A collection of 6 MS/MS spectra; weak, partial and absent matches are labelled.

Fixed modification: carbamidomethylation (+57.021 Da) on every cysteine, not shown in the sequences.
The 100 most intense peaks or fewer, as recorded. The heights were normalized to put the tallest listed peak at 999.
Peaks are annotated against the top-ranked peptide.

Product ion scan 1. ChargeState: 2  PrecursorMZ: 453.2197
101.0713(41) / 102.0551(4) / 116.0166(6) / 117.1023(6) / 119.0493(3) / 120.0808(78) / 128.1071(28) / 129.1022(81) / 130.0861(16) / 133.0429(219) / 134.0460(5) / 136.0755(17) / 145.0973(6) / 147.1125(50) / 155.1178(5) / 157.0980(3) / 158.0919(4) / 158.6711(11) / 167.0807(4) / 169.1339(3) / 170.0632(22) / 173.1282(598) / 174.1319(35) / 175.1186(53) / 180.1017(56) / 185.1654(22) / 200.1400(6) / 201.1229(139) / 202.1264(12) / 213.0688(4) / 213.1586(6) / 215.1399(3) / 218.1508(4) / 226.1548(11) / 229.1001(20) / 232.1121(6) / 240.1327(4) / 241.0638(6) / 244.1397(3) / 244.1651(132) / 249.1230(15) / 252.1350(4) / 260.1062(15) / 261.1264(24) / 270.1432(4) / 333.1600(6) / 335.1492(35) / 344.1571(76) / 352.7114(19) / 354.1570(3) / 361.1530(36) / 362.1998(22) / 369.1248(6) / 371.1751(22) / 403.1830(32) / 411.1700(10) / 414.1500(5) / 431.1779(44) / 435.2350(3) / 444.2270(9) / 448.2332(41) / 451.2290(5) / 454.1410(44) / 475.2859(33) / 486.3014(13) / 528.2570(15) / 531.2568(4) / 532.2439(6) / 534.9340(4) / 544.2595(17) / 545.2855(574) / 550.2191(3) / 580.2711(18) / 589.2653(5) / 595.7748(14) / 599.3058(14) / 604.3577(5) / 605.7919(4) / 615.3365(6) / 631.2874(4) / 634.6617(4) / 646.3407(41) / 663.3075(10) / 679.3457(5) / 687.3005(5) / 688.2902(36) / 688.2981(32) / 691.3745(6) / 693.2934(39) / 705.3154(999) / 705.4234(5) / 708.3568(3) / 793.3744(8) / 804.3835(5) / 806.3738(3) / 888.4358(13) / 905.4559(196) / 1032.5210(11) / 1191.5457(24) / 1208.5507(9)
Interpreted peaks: 133.0429 = imm C(cam), 134.0460 = imm C(cam)+i, 158.0919 = y1-NH3, 173.1282 = a2, 174.1319 = a2+i, 175.1186 = y1, 201.1229 = b2, 202.1264 = b2+i, 232.1121 = internal VC-CO, 260.1062 = internal VC, 333.1600 = a3, 335.1492 = y2, 361.1530 = b3, 371.1751 = internal CPL, 448.2332 = y3, 528.2570 = y4-NH3, 545.2855 = y4, 688.2902 = y5-NH3, 705.3154 = y5, 804.3835 = y6
Call: TVCPLCR
Confidence: 0.99
Not ruled out: none in contention
Modified residues: only the fixed ones; Cleavages seen: 6 of 6

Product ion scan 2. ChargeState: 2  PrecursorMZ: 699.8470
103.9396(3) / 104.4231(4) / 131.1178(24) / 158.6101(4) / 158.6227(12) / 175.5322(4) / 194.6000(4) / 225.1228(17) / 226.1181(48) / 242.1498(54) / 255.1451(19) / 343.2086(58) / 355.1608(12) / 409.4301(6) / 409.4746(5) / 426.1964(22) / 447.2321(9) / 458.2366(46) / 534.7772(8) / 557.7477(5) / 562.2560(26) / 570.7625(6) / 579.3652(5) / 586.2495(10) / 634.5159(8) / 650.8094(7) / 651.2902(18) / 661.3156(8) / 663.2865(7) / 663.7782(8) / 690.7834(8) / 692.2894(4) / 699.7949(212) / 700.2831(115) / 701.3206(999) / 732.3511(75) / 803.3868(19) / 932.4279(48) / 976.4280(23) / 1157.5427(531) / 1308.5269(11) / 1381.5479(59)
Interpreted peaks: 225.1228 = b2-NH3, 226.1181 = internal QP, 242.1498 = b2, 355.1608 = internal PQE, 426.1964 = internal PQEA, 570.7625 = y10-NH3²⁺, 732.3511 = y6, 803.3868 = y7, 932.4279 = y8, 1157.5427 = y10
Call: LQPQEAPETETR
Confidence: 0.90
Not ruled out: none in contention
Modified residues: none; Cleavages seen: 4 of 11

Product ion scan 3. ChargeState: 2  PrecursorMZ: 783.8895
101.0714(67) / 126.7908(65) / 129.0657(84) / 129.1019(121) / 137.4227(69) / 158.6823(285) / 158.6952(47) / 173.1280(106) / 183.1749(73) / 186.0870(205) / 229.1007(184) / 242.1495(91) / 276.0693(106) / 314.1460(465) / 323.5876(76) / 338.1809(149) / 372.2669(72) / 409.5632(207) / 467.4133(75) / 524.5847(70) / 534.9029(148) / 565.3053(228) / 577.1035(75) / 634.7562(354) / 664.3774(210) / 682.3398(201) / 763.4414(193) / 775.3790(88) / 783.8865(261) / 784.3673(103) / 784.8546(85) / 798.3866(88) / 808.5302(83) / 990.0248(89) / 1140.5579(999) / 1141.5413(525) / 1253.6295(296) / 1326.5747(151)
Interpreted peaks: 101.0714 = a1, 314.1460 = b3, 775.3790 = parent-NH3²⁺, 783.8865 = parent²⁺, 1253.6295 = y12
Call: QQGPSSPQRASGPNR
Confidence: 0.60
Not ruled out: none in contention

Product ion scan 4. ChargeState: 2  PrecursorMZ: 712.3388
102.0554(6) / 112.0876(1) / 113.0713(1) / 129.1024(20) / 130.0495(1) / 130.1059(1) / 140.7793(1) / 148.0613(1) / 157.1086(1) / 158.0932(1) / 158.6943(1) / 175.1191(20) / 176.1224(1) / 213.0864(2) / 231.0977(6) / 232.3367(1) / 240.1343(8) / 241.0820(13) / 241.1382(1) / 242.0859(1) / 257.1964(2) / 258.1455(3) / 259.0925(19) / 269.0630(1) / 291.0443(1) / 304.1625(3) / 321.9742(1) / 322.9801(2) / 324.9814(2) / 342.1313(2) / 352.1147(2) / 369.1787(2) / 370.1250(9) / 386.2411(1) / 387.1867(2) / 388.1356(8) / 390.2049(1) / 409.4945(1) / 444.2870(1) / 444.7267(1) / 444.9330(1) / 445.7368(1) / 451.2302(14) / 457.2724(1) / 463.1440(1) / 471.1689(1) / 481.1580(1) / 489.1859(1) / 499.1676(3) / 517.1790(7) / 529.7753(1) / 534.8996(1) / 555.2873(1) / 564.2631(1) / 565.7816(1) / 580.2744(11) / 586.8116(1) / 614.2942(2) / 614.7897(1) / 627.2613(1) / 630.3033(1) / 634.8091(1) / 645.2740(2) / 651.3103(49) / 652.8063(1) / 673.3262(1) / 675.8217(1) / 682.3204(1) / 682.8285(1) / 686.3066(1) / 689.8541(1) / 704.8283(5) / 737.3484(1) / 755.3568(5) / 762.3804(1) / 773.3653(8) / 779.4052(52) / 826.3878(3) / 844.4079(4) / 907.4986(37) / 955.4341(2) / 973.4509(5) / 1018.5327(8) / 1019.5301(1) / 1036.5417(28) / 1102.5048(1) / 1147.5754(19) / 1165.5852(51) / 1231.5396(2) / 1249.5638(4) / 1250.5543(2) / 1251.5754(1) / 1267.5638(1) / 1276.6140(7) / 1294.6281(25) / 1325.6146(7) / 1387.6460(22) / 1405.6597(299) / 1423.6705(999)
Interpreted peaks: 102.0554 = a1, 112.0876 = imm R-NH3, 157.1086 = y1-H2O, 158.0932 = y1-NH3, 175.1191 = y1, 176.1224 = y1+i, 231.0977 = a2, 241.0820 = b2-H2O, 242.0859 = b2-H2O+i, 259.0925 = b2, 304.1625 = y2, 370.1250 = b3-H2O, 386.2411 = internal EKK, 387.1867 = b6²⁺, 388.1356 = b3, 390.2049 = y6²⁺, 445.7368 = y7-NH3²⁺, 451.2302 = y3, 489.1859 = a4, 499.1676 = b4-H2O, 517.1790 = b4, 580.2744 = y4, 627.2613 = b5-H2O, 645.2740 = b5, 651.3103 = y5, 755.3568 = b6-H2O, 762.3804 = y6-NH3, 773.3653 = b6, 779.4052 = y6, 826.3878 = b7-H2O, 844.4079 = b7, 907.4986 = y7, 955.4341 = b8-H2O, 973.4509 = b8, 1018.5327 = y8-H2O, 1019.5301 = y8-H2O+i, 1036.5417 = y8, 1102.5048 = b9-H2O, 1147.5754 = y9-H2O, 1165.5852 = y9, 1231.5396 = b10-H2O, 1249.5638 = b10, 1276.6140 = y10-H2O, 1294.6281 = y10, 1423.6705 = parent
Call: EEEEKKAEFER
Confidence: 0.99
Not ruled out: none in contention
Modified residues: none; Cleavages seen: 10 of 10

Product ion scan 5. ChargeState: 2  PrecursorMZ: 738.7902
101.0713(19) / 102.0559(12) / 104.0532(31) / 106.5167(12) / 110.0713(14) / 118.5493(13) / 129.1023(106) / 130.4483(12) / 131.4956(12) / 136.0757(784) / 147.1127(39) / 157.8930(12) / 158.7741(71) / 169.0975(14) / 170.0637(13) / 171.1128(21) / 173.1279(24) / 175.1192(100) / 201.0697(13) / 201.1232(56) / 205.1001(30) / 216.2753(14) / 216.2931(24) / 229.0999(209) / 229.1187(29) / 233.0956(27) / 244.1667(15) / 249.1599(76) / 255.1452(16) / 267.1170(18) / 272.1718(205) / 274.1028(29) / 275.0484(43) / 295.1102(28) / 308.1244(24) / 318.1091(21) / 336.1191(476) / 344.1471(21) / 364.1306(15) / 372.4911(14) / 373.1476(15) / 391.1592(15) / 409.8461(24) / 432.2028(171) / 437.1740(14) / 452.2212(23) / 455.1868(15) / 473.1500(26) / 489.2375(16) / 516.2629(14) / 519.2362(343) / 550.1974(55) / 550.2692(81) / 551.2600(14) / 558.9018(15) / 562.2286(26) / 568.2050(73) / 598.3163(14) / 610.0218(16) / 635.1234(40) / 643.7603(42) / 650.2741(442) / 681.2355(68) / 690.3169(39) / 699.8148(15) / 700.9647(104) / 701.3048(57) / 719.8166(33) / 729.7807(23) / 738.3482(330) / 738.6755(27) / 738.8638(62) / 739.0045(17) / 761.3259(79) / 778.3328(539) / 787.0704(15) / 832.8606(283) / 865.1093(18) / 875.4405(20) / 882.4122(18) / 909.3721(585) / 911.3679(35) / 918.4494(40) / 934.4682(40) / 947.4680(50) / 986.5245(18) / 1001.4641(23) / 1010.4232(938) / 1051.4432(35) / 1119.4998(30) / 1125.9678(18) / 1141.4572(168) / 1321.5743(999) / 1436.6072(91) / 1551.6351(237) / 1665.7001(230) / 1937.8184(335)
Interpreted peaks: 101.0713 = imm Q, 104.0532 = imm M, 136.0757 = imm Y, 175.1192 = y1, 205.1001 = internal MT-CO, 233.0956 = internal MT, 255.1452 = y2-NH3, 267.1170 = internal YM-CO, 272.1718 = y2, 295.1102 = internal YM, 308.1244 = a3, 318.1091 = b3-H2O, 336.1191 = b3, 432.2028 = y3, 455.1868 = y7²⁺, 519.2362 = y4, 550.1974 = b5-H2O, 562.2286 = y9-H2O²⁺, 568.2050 = b5, 643.7603 = y10-H2O²⁺, 650.2741 = y5, 681.2355 = b6-H2O, 729.7807 = parent-H2O²⁺, 778.3328 = y6, 909.3721 = y7, 1010.4232 = y8, 1141.4572 = y9
Call: GDYMTMQMSCPR
Confidence: 0.99
Not ruled out: none in contention
Modified residues: only the fixed ones; Cleavages seen: 9 of 11

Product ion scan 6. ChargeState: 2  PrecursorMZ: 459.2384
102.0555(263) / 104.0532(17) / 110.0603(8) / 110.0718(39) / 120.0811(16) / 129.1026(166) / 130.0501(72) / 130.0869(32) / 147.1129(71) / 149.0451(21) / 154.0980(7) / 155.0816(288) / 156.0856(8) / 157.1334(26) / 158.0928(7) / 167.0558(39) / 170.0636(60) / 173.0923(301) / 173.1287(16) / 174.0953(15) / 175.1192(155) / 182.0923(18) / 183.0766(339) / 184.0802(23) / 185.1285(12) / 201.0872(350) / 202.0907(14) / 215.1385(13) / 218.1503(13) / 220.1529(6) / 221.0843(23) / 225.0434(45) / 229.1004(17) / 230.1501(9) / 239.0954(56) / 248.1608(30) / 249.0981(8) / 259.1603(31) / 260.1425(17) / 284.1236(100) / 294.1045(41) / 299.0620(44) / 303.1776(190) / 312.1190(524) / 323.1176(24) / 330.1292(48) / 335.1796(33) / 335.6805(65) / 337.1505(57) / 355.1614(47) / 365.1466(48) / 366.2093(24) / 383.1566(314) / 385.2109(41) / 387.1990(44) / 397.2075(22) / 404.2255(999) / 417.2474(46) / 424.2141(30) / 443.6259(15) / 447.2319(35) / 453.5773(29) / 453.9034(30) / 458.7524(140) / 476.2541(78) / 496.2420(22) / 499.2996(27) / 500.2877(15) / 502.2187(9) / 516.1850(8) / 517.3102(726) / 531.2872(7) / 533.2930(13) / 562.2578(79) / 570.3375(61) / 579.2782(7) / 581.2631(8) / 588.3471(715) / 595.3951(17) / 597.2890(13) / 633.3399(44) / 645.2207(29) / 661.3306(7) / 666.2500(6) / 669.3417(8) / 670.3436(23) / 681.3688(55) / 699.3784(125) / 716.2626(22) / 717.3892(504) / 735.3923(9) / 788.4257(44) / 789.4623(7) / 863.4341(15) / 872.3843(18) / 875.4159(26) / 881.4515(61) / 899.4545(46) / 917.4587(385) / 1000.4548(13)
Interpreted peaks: 102.0555 = a1, 157.1334 = internal AL-CO, 158.0928 = y1-NH3, 173.0923 = a2, 174.0953 = a2+i, 175.1192 = y1, 183.0766 = b2-H2O, 184.0802 = b2-H2O+i, 185.1285 = internal AL, 201.0872 = b2, 202.0907 = b2+i, 215.1385 = internal LT, 259.1603 = y4²⁺, 303.1776 = y2, 312.1190 = b3-H2O, 330.1292 = b3, 383.1566 = b4-H2O, 385.2109 = internal AEAL, 387.1990 = y3-NH3, 404.2255 = y3, 496.2420 = b5-H2O, 499.2996 = y4-H2O, 500.2877 = y4-NH3, 517.3102 = y4, 570.3375 = y5-H2O, 588.3471 = y5, 597.2890 = b6-H2O, 699.3784 = y6-H2O, 717.3892 = y6, 788.4257 = y7
Call: EAEALTQR
Confidence: 0.99
Not ruled out: none in contention
Modified residues: none; Cleavages seen: 7 of 7

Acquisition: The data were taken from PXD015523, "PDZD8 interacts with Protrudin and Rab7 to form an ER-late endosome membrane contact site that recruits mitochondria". Organism of origin: Homo sapiens. Proteins were proteolysed with trypsin. Spectra from Q Exactive Plus. Fragments with a clear isotope pattern were recalculated as singly charged ions.